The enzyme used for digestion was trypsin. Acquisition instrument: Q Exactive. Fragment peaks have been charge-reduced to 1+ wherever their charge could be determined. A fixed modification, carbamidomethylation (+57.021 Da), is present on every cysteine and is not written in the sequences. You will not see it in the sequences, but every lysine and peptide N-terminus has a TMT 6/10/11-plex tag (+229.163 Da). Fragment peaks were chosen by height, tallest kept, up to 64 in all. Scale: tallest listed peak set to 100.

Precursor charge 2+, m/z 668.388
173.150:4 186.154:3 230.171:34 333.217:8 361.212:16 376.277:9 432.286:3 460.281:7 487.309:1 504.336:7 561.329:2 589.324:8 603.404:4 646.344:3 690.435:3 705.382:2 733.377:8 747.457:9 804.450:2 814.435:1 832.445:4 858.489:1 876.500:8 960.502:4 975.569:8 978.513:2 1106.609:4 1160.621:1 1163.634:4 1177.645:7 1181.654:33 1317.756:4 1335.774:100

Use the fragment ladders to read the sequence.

Charge 2+ and m/z 668.388 put the neutral mass of the precursor at 1334.761 Da.

From a start of water plus a proton (19.018), the y ions read from the C-terminal end:
y1 376.277: +357.259 = K(+229.16)
y2 504.336: +128.059 = Q
y3 603.404: +99.068 = V
y4 690.435: +87.031 = S
y5 747.457: +57.022 = G
y6 876.500: +129.043 = E
y7 975.569: +99.069 = V
From the last y ion up to MH+: 360.20 = M with the terminal +229.16

Beginning at a proton (1.007), read the b ions from the N-terminus:
b1 361.212: +360.205 = M with the terminal +229.16
b2 460.281: +99.069 = V
b3 589.324: +129.043 = E
b4 646.344: +57.020 = G
b5 733.377: +87.033 = S
b6 832.445: +99.068 = V
b7 960.502: +128.057 = Q
Whole peptide (MH+, less water) minus the last b ion: 357.26 = K(+229.16)

The matched peptide is MVEGSVQK, calculated mass 1334.763 Da.

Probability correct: 0.99
Fragment matches: 230.171 intact tag, 333.217 a1, 361.212 b1, 376.277 y1, 432.286 a2, 460.281 b2, 487.309 y2-NH3, 504.336 y2, 561.329 a3, 589.324 b3, 603.404 y3, 646.344 b4, 690.435 y4, 705.382 a5, 733.377 b5, 747.457 y5, 804.450 a6, 814.435 b6-H2O, 832.445 b6, 858.489 y6-H2O, 876.500 y6, 960.502 b7, 975.569 y7, 1335.774 parent